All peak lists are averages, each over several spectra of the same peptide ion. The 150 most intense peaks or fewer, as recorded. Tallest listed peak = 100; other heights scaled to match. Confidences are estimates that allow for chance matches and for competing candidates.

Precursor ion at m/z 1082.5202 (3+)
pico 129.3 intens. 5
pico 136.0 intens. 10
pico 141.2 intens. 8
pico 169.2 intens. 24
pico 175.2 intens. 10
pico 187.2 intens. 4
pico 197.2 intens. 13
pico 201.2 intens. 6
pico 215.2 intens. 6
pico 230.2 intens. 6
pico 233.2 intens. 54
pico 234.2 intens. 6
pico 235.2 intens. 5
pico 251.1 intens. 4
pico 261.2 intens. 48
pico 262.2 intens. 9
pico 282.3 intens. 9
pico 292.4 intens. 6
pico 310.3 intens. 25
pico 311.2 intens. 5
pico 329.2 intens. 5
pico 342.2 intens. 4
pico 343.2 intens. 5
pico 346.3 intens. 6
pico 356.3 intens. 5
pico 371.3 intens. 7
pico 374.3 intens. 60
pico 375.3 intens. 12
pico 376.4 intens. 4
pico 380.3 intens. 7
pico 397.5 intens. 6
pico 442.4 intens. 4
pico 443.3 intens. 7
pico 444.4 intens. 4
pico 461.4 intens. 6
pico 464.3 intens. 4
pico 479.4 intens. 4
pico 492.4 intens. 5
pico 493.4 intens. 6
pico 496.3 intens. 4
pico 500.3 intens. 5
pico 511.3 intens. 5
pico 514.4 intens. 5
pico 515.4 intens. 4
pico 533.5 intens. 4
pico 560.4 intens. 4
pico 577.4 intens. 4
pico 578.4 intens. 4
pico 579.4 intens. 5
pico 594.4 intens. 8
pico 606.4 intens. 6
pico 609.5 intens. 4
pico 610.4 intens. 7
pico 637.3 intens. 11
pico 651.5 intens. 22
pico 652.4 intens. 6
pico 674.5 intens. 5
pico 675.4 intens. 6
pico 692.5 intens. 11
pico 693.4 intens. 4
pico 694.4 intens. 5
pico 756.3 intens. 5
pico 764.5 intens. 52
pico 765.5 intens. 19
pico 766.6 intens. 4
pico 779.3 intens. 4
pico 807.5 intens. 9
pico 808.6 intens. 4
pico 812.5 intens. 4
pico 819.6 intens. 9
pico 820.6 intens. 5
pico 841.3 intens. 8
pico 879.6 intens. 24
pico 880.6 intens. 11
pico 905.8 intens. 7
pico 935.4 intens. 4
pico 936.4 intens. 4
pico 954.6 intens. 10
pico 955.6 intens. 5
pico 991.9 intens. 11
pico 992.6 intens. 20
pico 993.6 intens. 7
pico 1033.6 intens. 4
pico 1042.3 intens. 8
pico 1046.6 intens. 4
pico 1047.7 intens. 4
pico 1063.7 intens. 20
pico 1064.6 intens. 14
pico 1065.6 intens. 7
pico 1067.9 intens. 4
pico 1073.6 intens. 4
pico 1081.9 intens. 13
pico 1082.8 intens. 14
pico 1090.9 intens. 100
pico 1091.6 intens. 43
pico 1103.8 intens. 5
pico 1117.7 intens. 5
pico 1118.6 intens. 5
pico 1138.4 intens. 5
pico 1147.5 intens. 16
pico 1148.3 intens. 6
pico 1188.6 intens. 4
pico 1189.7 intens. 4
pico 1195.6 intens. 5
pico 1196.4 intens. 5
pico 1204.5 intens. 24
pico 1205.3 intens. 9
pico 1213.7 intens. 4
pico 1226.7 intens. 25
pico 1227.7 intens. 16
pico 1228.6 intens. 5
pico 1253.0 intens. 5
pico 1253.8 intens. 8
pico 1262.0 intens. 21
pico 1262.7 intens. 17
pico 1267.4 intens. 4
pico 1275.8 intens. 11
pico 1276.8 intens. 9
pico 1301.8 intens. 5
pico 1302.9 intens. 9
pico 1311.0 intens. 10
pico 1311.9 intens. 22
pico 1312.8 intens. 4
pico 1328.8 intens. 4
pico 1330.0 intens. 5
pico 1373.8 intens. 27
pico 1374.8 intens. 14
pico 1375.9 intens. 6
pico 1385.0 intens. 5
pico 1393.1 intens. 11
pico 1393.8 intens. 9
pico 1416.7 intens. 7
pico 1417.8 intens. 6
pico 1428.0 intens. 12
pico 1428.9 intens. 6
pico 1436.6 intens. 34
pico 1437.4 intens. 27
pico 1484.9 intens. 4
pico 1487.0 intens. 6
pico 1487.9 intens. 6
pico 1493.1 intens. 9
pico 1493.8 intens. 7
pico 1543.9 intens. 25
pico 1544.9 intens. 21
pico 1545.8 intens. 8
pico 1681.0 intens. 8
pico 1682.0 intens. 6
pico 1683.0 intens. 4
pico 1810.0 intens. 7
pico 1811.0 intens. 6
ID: M(ox)LISYVDNLPTGDEHGLFYALDLGGTN(deam)FR
Probability: 0.50
Lower-ranked matches: M(ox)LISYVDN(deam)LPTGDEHGLFYALDLGGTNFR (0.50)
Positional isomers that this scan does not fully resolve.
Fragment matches (best match): 175.2: y1 | 233.2: a2 | 261.2: b2 | 346.3: a3 | 356.3: b3-H2O | 374.3: b3 | 375.3: b3 13C | 443.3: b4-H2O | 461.4: b4 | 577.4: y5-H2O | 606.4: b5-H2O | 765.5: y7 | 766.6: y7 13C | 954.6: y17-H2O(2+) | 1064.6: y10 | 1090.9: y20(2+) | 1147.5: y21(2+) | 1227.7: y11 | 1228.6: y11 13C | 1262.0: y23(2+) | 1302.9: y24-H2O(2+) or b12-H2O | 1311.9: y24(2+) | 1374.8: y12 | 1375.9: y12 13C | 1393.1: y25(2+) | 1428.0: y26-H2O(2+) | 1436.6: y26(2+)

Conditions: The biological source of the sample is Zea mays. MS2 fragmentation method: HCD. The fragment scans are low resolution (about ±0.5 m/z).